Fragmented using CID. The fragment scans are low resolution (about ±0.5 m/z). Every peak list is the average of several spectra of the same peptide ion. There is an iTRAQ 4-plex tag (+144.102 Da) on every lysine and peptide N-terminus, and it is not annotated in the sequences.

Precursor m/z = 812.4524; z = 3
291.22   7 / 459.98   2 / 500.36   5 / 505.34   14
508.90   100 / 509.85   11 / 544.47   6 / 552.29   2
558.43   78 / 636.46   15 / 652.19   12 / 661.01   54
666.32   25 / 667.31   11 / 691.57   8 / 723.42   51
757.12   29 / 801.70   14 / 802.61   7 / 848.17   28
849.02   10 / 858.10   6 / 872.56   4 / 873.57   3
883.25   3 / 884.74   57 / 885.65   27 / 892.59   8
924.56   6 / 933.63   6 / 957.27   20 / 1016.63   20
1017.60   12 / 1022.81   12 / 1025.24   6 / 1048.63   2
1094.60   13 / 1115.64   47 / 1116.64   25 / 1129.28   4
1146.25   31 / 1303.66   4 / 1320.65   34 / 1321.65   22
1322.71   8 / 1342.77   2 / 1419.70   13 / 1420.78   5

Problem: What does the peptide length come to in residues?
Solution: A total of 18 residues.

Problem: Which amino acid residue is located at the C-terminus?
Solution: Lysine, written K.

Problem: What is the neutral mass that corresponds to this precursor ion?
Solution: With 1.00728 as the proton mass, (m/z − 1.00728) × 3 = 2434.335 Da.

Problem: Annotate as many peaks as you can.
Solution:
- y1, 291.22
- y3, 505.34
- y4, 636.46
- y5, 723.42
- y9, 1094.60
- y11, 1320.65
- y11²⁺, 661.01
- y12, 1419.70
- y16²⁺, 1025.24
- b3, 500.36
- b6, 1016.63
- b6²⁺, 508.90
- b7, 1115.64
- b7²⁺, 558.43
- b11²⁺, 757.12
- b16²⁺, 1022.81
- y11-NH3, 1303.66
- b13-H2O²⁺, 848.17
- b15-H2O²⁺, 957.27
- b6 isotope, 1017.60
- b7 isotope, 1116.64
- y11 isotope, 1321.65
- y12 isotope, 1420.78

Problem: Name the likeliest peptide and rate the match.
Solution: ELLEKDVPEGNSLSMITK 0.99

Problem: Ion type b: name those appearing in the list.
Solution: b3, b6, b7, b11 and b16.

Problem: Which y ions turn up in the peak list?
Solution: y1, y3, y4, y5, y9, y11, y12 and y16.

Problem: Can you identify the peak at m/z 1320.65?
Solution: m/z 1320.65: y11, the last 11 residues (PEGNSLSMITK), charge 1+.

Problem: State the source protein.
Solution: DEAD-box ATP-dependent RNA helicase 3, chloroplastic (RH3, Q8L7S8), residues 610 to 627.